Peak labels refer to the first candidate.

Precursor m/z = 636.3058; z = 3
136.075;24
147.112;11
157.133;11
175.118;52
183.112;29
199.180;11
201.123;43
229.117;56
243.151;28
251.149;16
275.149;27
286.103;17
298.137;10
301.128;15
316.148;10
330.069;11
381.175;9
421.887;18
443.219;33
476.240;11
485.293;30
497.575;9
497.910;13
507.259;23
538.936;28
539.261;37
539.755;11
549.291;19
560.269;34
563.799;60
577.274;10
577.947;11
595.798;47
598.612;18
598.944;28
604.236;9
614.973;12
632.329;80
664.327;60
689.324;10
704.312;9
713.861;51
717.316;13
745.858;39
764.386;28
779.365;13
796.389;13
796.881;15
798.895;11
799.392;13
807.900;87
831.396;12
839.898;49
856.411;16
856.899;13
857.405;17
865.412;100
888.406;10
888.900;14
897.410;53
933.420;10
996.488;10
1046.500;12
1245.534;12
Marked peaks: 175.118 y1 +R | 549.291 y4 +AM[Oxidation]R | 275.149 y4(2+) | 539.261 y9(2+) | 595.798 y10(2+) +L | 745.858 y12(2+) +YH | 796.389 y13(2+) +T | 839.898 y14(2+) +S | 560.269 y14(3+) | 897.410 y15(2+) +D | 598.612 y15(3+) | 229.117 b2 +ID | 316.148 b3 +S | 717.316 b6 +TYH | 485.293 y4-64 | 243.151 y4-64(2+) | 704.312 y6-17 | 507.259 y9-64(2+) | 563.799 y10-64(2+) | 713.861 y12-64(2+) | 764.386 y13-64(2+) | 807.900 y14-64(2+) | 865.412 y15-64(2+) | 888.406 y15-18(2+) | 888.900 y15-17(2+) | 298.137 b3-18 | 201.123 a2 | 689.324 a6 | 614.973 parent-64(3+) | 136.075 Y immonium | 598.944 y15(3+)+i
Leading candidate: IDSTYHLEQVGDAM[Oxidation]RR [very strong, 99%]
Modifications: oxidation on M14; Error: -2.5 ppm; Share of listed intensity explained: 64%; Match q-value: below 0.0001

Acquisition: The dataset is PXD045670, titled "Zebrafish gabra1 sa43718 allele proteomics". Taxonomy: Danio rerio. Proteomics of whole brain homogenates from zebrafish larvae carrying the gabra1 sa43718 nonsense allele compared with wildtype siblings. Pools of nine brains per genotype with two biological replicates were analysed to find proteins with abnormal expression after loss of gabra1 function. Conditions of this sample: material: whole brain homogenate. The protein sample was treated with trypsin for digestion. The data come from Q Exactive.